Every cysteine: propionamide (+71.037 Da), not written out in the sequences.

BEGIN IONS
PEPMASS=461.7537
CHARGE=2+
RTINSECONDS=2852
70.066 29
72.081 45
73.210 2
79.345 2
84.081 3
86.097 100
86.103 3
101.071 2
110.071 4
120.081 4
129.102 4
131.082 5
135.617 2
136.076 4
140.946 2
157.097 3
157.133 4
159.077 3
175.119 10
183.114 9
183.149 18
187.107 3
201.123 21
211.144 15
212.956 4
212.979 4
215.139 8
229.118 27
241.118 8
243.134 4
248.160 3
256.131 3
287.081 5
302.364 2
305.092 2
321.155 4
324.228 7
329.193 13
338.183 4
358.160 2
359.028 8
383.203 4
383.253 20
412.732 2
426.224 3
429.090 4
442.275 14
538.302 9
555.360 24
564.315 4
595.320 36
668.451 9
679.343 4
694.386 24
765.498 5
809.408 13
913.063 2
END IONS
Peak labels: 72.081 (imm. V), 86.097 (imm. L/I), 129.102 (int. VG-CO), 136.076 (imm. Y), 157.097 (int. VG), 175.119 (y1), 201.123 (a2), 229.118 (b2), 321.155 (y2-NH3), 338.183 (y2), 538.302 (y4), 595.320 (y5), 694.386 (y6), 809.408 (y7)
Match: LDVGSIYR
P(correct): 99%
Alternative assignments: none
Formula: C41H67N11O13
Monoisotopic mass: 921.4920 Da
Error: +0.9 ppm
Cleavages seen: 6 of 7
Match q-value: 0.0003
Species: Bos taurus
Probably mixed in: SAPLLLPGR (2+), giving 159.077 (b2), 256.131 (b3), 329.193 (y3), 442.275 (y4), 555.360 (y5), 765.498 (y7)

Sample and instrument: The sample comes from Bos taurus. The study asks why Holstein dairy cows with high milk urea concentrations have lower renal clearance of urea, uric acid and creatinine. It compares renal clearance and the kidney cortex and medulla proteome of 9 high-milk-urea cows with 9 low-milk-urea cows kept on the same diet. Sample details: strain: German Holstein; material: kidney cortex and medulla; medium: total mixed ration, 15% crude protein. enzyme=trypsin. The data come from Q Exactive HF.